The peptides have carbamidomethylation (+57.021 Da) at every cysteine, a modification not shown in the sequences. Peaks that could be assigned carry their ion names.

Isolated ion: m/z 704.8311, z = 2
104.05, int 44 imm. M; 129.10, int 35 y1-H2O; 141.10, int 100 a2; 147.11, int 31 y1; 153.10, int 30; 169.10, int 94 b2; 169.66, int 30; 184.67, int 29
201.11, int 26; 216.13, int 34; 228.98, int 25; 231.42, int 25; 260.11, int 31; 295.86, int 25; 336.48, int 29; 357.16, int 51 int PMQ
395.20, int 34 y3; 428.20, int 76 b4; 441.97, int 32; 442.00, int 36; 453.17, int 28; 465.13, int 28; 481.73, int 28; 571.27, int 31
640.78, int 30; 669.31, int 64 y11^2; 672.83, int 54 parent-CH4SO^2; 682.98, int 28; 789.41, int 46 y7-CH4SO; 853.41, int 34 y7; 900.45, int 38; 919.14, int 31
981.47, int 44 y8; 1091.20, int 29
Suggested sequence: APMQQTTQQTM(ox)K
Estimated confidence: 99%
Mods: oxidation on M11; Chemical formula: C56H97N17O21S2; Precursor error: -0.7 ppm; Explained intensity: 53%; Protein's organism: Sparus aurata; Precursor neutral mass: 1407.648 Da; Order not fixed by the main ion series: M3-Q4, T6-Q9, T10-M11

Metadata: The sample analysed here came from Sparus aurata. Digestion: trypsin. Run on Q Exactive.